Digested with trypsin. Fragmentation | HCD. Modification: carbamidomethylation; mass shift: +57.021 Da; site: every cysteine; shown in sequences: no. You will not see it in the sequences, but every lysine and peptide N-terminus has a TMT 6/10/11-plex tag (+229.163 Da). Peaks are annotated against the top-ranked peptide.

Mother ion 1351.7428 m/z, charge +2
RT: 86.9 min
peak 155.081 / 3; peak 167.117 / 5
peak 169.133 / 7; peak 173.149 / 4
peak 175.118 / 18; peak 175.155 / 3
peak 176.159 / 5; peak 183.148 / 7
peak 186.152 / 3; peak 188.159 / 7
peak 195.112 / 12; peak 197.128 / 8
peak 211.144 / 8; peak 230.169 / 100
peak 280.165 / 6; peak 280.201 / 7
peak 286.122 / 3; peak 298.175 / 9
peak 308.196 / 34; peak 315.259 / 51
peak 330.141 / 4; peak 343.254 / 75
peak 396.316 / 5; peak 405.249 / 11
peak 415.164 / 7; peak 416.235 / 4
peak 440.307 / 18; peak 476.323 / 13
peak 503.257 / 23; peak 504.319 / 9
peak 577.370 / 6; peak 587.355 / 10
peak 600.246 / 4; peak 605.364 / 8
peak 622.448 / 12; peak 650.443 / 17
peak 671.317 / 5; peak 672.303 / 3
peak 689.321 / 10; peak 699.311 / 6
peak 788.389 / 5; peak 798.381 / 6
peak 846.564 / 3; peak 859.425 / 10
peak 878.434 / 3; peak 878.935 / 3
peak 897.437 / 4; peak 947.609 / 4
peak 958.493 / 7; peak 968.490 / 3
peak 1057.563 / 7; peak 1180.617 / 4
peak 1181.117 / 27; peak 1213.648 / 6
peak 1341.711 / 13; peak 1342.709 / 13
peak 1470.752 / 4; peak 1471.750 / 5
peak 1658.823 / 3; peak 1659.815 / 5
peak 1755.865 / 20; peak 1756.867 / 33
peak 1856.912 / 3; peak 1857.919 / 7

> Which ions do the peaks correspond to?
155.081 [PG internal] | 167.117 [PP-CO internal] | 169.133 [PV-CO internal] | 175.118 [y1] | 183.148 [PL-CO internal] | 195.112 [PP internal] | 197.128 [PV internal] | 211.144 [PL internal] | 230.169 [whole tag] | 280.165 [PVT-H2O internal] | 286.122 [PGM internal] | 298.175 [PVT internal] | 308.196 [PPL internal] | 315.259 [a1] | 330.141 [y3-NH3] | 343.254 [b1] | 405.249 [PPLP internal] | 415.164 [PGME internal] | 440.307 [b2] | 503.257 [y5] | 504.319 [PPLPV internal] | 605.364 [PPLPVT internal] | 622.448 [a4] | 650.443 [b4] | 689.321 [y7] | 788.389 [y8] | 846.564 [b6] | 859.425 [y9] | 878.434 [y19++] | 878.935 [y19++ isotope] | 947.609 [b7] | 958.493 [y10] | 1057.563 [y11] | 1180.617 [y25++] | 1213.648 [y13] | 1341.711 [y15] | 1342.709 [y15 isotope] | 1470.752 [y16] | 1471.750 [y16 isotope] | 1658.823 [y18] | 1659.815 [y18 isotope] | 1755.865 [y19] | 1756.867 [y19 isotope] | 1856.912 [y20]

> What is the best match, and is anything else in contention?
LPPLPVTPGMEGAGVVVAVGEGVGDR
Chance of being right: 0.99
Close rivals: none

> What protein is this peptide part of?
Synaptic vesicle membrane protein VAT-1 homolog (Vat1, Q62465, Mus musculus), residues 116 to 141.

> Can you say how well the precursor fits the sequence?
The error is +1.3 ppm relative to the theoretical m/z of 1351.7411.